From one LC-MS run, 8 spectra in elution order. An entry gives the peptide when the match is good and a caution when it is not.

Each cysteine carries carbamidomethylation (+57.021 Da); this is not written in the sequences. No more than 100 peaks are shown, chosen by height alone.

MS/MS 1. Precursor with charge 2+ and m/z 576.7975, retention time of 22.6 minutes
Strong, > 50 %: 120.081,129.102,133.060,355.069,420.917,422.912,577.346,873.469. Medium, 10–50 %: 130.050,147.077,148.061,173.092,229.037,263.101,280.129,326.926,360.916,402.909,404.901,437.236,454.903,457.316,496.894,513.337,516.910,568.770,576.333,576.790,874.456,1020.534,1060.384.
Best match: KKVTAETDFN - 85%
Elemental formula: C50H81N13O18
Precursor neutral mass: 1151.580 Da
What each peak is: 133.060 is y1+ | 280.129 is y2+ | 457.316 is b4+ | 873.469 is b8+ | 437.236 is b8++ | 1020.534 is b9+ | 263.101 is y2-NH3+ | 120.081 is Imm-F

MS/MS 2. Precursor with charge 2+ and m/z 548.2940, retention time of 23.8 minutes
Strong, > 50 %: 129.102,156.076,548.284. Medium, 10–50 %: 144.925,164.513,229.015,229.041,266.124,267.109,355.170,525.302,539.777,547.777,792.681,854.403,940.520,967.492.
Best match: KLEEQIAQH - 95%
Elemental formula: C47H78N14O16
Precursor neutral mass: 1094.573 Da
What each peak is: 156.076 is y1+ | 355.170 is y3+ | 854.403 is y7+ | 967.492 is y8+ | 940.520 is b8+ | 266.124 is y2-H2O+ | 267.109 is y2-NH3+ | 539.777 is precursor-NH3++

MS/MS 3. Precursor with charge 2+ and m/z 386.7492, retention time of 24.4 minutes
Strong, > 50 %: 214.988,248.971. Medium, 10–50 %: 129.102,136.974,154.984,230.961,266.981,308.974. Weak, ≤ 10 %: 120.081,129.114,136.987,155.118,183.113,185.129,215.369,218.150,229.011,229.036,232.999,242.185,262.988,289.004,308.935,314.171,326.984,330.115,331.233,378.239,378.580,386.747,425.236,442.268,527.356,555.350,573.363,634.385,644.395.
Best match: KALELKA - 75%
Precursor neutral mass: 771.484 Da
What each peak is: 218.150 is y2+ | 331.233 is y3+ | 573.363 is y5+ | 644.395 is y6+ | 442.268 is b4+ | 555.350 is b5+ | 183.113 is b2-NH3+ | 425.236 is b4-NH3+ | 527.356 is a5+ | 378.239 is precursor-NH3++ | 386.747 is precursor++

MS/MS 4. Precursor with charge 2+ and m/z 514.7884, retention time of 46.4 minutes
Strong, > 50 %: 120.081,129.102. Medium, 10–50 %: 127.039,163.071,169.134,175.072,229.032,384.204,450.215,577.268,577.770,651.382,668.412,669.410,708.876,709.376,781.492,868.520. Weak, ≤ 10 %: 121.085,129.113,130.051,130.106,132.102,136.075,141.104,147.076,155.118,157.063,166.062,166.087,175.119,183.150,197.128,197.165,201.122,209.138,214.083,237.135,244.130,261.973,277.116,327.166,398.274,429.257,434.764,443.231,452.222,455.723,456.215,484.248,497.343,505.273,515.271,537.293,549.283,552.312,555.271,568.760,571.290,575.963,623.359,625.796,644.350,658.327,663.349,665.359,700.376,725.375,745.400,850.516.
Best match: no confident match
Precursor neutral mass: 1027.562 Da

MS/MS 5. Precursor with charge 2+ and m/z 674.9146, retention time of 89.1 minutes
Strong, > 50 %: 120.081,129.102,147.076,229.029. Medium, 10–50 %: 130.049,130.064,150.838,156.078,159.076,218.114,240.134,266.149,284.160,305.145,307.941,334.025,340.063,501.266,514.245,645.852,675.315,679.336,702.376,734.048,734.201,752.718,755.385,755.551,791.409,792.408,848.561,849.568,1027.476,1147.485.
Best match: KLPSIPLVPVSAQ - 90%
Elemental formula: C63H109N15O17
Precursor neutral mass: 1347.815 Da
What each peak is: 147.076 is y1+ | 218.114 is y2+ | 305.145 is y3+ | 501.266 is y5+ | 848.561 is b8+ | 130.049 is y1-NH3+ | 266.149 is internal-PVS-H2O | 284.160 is internal-PVS | 849.568 is b8+ iso1

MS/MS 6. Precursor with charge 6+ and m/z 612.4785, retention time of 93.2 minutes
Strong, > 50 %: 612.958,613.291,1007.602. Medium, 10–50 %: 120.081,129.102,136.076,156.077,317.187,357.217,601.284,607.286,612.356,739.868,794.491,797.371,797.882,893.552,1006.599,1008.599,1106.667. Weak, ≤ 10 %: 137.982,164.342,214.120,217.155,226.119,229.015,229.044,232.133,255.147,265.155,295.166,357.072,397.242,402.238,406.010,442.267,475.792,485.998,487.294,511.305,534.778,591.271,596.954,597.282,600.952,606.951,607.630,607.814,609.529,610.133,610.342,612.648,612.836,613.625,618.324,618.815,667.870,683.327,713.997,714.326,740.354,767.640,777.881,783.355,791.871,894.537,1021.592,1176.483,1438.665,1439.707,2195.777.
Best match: no peptide assigned
Precursor neutral mass: 3668.827 Da

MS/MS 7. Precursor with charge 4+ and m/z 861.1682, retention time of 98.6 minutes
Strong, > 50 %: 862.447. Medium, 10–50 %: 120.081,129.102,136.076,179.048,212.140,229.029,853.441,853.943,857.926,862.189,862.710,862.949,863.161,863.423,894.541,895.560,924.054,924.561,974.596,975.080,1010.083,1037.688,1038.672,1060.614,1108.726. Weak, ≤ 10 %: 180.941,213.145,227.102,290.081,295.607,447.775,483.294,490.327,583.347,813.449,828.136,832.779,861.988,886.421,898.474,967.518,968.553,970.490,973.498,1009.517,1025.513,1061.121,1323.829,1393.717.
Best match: no confident match
Precursor neutral mass: 3440.644 Da

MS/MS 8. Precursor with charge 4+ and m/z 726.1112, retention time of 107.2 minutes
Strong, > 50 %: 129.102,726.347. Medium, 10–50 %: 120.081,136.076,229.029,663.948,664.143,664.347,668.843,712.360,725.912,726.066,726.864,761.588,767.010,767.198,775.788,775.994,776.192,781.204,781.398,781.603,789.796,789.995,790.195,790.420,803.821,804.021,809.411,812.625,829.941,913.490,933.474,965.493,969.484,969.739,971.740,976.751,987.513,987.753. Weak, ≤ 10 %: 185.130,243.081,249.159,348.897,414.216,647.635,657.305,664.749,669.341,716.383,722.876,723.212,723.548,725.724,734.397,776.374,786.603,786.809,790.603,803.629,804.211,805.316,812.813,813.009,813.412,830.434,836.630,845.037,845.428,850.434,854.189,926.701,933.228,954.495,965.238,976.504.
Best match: no peptide assigned
Precursor neutral mass: 2900.416 Da

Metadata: The sample originates from Homo sapiens. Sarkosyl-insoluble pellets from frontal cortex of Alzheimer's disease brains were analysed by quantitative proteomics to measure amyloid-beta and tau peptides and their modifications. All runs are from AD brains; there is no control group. Sample details: material: frontal cortex; clinical group: Alzheimer's disease. For digestion, Lys-N was used. The measurements used Orbitrap Eclipse as the mass spectrometer and HCD for fragmentation.